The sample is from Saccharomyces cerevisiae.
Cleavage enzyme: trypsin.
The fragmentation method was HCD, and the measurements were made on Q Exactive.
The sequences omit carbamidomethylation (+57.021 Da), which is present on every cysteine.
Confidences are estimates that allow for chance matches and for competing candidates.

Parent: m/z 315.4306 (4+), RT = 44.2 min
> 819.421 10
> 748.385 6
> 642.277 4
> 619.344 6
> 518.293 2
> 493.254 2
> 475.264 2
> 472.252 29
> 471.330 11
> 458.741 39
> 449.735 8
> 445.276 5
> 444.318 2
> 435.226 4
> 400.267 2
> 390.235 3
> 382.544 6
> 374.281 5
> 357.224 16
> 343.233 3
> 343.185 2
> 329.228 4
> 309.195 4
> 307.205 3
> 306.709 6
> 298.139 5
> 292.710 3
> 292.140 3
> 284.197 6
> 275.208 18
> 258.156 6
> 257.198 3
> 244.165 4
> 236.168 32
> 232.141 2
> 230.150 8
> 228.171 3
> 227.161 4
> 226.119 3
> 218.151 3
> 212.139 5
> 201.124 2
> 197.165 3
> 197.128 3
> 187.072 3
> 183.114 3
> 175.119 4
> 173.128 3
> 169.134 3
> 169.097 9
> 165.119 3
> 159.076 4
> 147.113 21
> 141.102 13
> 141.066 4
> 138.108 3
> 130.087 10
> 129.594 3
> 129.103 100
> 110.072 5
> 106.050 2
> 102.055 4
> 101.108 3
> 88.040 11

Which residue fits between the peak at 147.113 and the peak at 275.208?
Taking the difference yields 128.095, in agreement with lysine (K), residue mass 128.095.

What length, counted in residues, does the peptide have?
Its length is 11 residues.

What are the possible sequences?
{"ITKPAETQDKK": "99%"}

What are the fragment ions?
D immonium at 88.040, K immonium at 101.108, E immonium at 102.055, y1-H2O at 129.103, y2-NH3(2+) at 129.594, y1-NH3 at 130.087, y2(2+) at 138.108, y1 at 147.113, b2-H2O at 197.128, y2-H2O at 257.198, y2 at 275.208, internal PAE at 298.139, b3 at 343.233, y10(3+) at 382.544, y3 at 390.235, y8-H2O(2+) at 449.735, y8(2+) at 458.741, y4 at 518.293, y5 at 619.344, internal PAETQD at 642.277, y6 at 748.385, y7 at 819.421

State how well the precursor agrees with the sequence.
The m/z calculates to 315.4305, so the error is +0.3 ppm.

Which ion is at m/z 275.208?
You are looking at y2 at m/z 275.208, which corresponds to the last 2 residues (KK), charge 1+.

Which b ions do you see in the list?
b3.

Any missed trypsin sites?
Missed after K10; count 1.